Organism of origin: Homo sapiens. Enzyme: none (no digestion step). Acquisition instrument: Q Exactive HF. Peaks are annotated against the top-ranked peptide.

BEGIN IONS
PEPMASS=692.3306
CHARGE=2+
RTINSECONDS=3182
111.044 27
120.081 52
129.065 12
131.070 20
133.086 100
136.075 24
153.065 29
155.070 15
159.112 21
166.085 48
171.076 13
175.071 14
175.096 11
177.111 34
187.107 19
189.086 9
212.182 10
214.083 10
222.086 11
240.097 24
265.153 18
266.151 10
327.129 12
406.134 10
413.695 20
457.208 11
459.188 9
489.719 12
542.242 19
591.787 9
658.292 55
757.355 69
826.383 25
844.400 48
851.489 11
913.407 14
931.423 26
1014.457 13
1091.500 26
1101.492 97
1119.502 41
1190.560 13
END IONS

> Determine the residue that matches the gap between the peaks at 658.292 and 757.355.
Measured gap 99.063 versus residue mass 99.068: a match to valine (V).

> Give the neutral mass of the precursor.
That works out to 1382.647 Da: (m/z − 1.00728) × 2.

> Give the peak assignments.
166.085 [y1 +F]; 265.153 [y2 +V]; 240.097 [b2 +[Gln->pyro-Glu]-QQ]; 658.292 [b5 +RFD]; 757.355 [b6 +V]; 931.423 [b8 +SS]; 1119.502 [b10 +TS]; 222.086 [b2-H2O]; 826.383 [b7-H2O]; 413.695 [b7-H2O++]; 913.407 [b8-H2O]; 457.208 [b8-H2O++]; 1014.457 [b9-H2O]; 1101.492 [b10-H2O]; 1091.500 [a10]; 159.112 [internal-VS-CO]; 171.076 [internal-ST-H2O]; 175.071 [internal-SS]; 187.107 [internal-VS]; 189.086 [internal-ST]; 120.081 [imm(F)]

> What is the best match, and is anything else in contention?
[Gln->pyro-Glu]-QQRFDVSSTSVF (0.99)

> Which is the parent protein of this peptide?
Protein Niban 2 (NIBAN2, Q96TA1), residues 418 to 429.

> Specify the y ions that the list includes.
y1 and y2.